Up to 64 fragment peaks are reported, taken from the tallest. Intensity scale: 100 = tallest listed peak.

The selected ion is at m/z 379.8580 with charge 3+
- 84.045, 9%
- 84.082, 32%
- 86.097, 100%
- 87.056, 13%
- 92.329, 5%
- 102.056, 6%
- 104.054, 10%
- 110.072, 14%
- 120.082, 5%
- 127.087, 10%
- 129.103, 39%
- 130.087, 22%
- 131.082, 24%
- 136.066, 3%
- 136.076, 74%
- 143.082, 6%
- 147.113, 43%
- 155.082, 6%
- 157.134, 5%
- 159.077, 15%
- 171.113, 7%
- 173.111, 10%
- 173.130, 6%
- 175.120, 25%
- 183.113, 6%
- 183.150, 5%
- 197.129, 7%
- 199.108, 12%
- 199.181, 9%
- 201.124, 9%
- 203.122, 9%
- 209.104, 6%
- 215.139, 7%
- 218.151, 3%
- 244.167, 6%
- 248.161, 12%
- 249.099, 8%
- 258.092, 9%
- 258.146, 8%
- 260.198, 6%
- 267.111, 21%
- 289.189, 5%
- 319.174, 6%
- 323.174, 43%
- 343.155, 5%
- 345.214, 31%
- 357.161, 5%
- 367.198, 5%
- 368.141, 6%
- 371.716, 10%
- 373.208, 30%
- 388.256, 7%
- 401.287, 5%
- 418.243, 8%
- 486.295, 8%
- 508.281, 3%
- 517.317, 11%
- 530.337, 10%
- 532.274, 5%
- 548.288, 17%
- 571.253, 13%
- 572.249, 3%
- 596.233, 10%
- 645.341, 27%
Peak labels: 84.082 imm K-NH3; 87.056 a1; 104.054 imm M; 129.103 y1-H2O; 130.087 y1-NH3; 136.076 imm Y; 147.113 y1; 173.111 y3++; 248.161 y2; 345.214 y3; 508.281 y4
Candidate peptides:
- NMRPMYPTK (confident, 99%)
Molecular formula: C49H80N14O13S2 | Monoisotopic mass: 1136.5471 Da | Mass error: +4.5 ppm | Explained intensity: 32% | Cleavages seen: 4 of 8 | Order not fixed by the main ion series: N1-M5

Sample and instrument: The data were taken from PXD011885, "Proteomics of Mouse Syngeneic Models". Source species: Mus musculus. The sample: strain: EL4; tumor type: T cell lymphoma; extract: membrane-enriched fraction. Cleavage enzyme: trypsin. MS instrument: Q Exactive | fragmentation: HCD.